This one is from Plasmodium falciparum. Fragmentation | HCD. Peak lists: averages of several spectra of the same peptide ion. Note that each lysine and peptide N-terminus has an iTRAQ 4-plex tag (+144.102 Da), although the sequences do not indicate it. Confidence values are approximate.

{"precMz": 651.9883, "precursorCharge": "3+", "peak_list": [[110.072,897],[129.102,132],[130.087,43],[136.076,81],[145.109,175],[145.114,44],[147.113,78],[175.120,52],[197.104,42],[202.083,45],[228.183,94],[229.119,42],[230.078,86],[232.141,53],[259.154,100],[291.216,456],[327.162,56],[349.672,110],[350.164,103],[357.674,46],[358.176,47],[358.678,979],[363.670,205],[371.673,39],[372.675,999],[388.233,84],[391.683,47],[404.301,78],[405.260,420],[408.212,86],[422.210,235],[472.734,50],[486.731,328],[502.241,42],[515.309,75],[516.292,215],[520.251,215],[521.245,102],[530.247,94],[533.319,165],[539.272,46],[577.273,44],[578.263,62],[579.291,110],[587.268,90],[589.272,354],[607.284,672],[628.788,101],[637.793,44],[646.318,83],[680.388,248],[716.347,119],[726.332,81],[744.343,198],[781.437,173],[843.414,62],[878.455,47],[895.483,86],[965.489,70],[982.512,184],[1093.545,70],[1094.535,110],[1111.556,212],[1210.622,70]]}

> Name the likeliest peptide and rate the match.
SSSNSHVESNTFQNK [confident]

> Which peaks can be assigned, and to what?
| m/z | ion |
|---|---|
| 110.07 | immonium H |
| 145.11 | intact tag |
| 202.08 | int. SN |
| 229.12 | int. VE |
| 232.14 | b1 |
| 291.22 | y1 |
| 363.67 | b6-H2O 2+ |
| 372.68 | b6 2+ |
| 388.23 | y2-NH3 |
| 405.26 | y2 |
| 422.21 | b7 2+ |
| 486.73 | b8 2+ |
| 502.24 | b4-H2O |
| 515.31 | y3-H2O |
| 516.29 | y3-NH3 |
| 520.25 | b4 |
| 521.25 | b9-H2O 2+ |
| 530.25 | b9 2+ |
| 533.32 | y3 |
| 578.26 | b10-H2O 2+ |
| 579.29 | a5 |
| 587.27 | b10 2+ |
| 589.27 | b5-H2O |
| 607.28 | b5 |
| 628.79 | b11-H2O 2+ |
| 637.79 | b11 2+ |
| 646.32 | precursor-NH3 3+ |
| 680.39 | y4 |
| 716.35 | a6 |
| 726.33 | b6-H2O |
| 744.34 | b6 |
| 781.44 | y5 |
| 843.41 | b7 |
| 878.46 | y6-NH3 |
| 895.48 | y6 |
| 965.49 | y7-NH3 |
| 982.51 | y7 |
| 1093.55 | y8-H2O |
| 1094.54 | y8-NH3 |
| 1111.56 | y8 |
| 1210.62 | y9 |

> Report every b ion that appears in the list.
b1, b4, b5, b6, b7, b8, b9, b10 and b11.

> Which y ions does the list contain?
y1, y2, y3, y4, y5, y6, y7, y8 and y9.